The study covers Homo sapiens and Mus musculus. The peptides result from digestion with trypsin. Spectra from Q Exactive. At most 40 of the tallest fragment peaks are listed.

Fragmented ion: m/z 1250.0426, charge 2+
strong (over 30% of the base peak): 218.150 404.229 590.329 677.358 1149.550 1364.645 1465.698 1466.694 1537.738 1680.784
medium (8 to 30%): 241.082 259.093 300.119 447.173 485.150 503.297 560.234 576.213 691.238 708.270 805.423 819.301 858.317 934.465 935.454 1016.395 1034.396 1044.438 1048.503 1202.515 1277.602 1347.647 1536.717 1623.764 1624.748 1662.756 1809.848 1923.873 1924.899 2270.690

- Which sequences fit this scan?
    STEEEDQGSATSQTNEQSSVWAK (prob. 99%)

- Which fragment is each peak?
  y3+ (404.229), y2+ (218.150), y16+ (1680.784), y12+ (1364.645), y13+ iso1 (1466.694), y10+ (1149.550), y13+ (1465.698), y5+ (590.329), y6+ (677.358), y14+ (1536.717), y9+ (1048.503), y4+ (503.297), y11+ (1277.602), b7+ (819.301), y8+ (934.465), b3-H2O+ (300.119), b4+ (447.173), y15+ (1623.764), int EE (259.093), b6+ (691.238), y7+ (805.423), b10-H2O+ (1016.395), b10+ (1034.396), y16-H2O+ (1662.756), b5+ (576.213), b8-H2O+ (858.317), y18+ (1923.873), int EE-H2O (241.082)